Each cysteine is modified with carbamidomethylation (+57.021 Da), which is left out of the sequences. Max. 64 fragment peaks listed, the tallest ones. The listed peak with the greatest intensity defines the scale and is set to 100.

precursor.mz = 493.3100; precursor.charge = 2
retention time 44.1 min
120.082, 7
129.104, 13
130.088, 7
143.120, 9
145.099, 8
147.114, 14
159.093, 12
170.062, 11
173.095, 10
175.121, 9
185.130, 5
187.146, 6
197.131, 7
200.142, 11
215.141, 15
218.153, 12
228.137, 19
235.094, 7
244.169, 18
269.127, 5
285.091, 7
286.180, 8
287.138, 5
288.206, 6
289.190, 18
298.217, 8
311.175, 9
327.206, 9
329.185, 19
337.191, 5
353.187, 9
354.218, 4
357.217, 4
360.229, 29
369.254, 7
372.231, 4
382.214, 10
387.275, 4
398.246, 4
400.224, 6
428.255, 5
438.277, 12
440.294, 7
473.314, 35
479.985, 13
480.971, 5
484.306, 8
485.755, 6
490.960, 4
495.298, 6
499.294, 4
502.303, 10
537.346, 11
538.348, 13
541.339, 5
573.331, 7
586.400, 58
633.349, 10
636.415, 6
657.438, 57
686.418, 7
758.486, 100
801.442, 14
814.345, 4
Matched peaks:
147.114 y1
218.153 y2
289.190 y3
360.229 y4
473.314 y5
586.400 y6
657.438 y7
758.486 y8
228.137 b3
329.185 b4
400.224 b5
129.104 y1-H2O
130.088 y1-NH3
311.175 b4-H2O
382.214 b5-H2O
495.298 b6-H2O
200.142 a3
372.231 a5
484.306 precursor-H2O++
145.099 internal TA-CO
173.095 internal TA
185.130 internal AL
187.146 internal IT-CO
197.131 internal IT-H2O
215.141 internal IT
286.180 internal ITA
298.217 internal ALI
327.206 internal IAAA
369.254 internal ALIA
Peptide call: GGITALIAAAK
Estimated confidence: 0.99
Alternative assignments: none
Mods: none | Chemical formula: C44H80N12O13 | Monoisotopic mass: 984.5968 Da | Backbone bonds with an ion: 8 of 10 | Species: Homo sapiens | Observed mass: 984.605 Da

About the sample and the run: The sample analysed here came from Homo sapiens. Fragmentation used: HCD.